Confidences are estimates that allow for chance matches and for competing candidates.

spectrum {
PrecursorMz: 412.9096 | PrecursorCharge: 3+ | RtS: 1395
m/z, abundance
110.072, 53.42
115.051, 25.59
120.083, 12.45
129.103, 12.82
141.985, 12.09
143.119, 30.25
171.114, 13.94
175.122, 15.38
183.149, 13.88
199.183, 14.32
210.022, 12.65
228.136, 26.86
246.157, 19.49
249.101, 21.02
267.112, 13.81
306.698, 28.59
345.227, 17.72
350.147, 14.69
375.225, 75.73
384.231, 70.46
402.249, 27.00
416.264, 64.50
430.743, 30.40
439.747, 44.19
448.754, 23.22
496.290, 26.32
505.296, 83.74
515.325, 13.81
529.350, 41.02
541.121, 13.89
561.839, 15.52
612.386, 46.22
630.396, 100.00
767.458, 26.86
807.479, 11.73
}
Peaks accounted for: y1 +R = 175.122 | y2 +A = 246.157 | y3 +V = 345.227 | y4 +A = 416.264 | y5 +L = 529.350 | y6 +T = 630.396 | y7 +H = 767.458 | y7++ = 384.231 | y8++ +E = 448.754 | y9++ +L = 505.296 | y10++ +L = 561.839 | b2 +GG = 115.051 | b3 +L = 228.136 | b10++ = 496.290 | y6-H2O = 612.386 | y6-H2O++ = 306.698 | y7-H2O++ = 375.225 | y8-H2O++ = 439.747 | internal GL-CO = 143.119 | internal GL = 171.114 | internal EH-H2O = 249.101 | internal EH = 267.112 | H immonium = 110.072
Top hit: GGLLEHTLAVAR
Match confidence: secure
Alternative assignments: none in contention
Modifications: none
Formula: C54H93N17O16
Matched intensity: 82%
Bond coverage: 10 of 11
Protein: DNA-binding protein (C3Y92_02770, A0A4P6HY45)
Residues: 171-182

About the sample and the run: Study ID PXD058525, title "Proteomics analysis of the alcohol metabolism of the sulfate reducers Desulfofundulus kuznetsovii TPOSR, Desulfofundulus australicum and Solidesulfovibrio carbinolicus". Conditions of this sample: material: cells; genotype: wild type; treatment: electron donor: ethanol; dose: 20 mM; medium: sulfate basal medium with cobalt and vitamin B12; time: mid-exponential phase. Protein cleavage by trypsin. The instrument in this experiment was Orbitrap Exploris 480; ions were fragmented by HCD.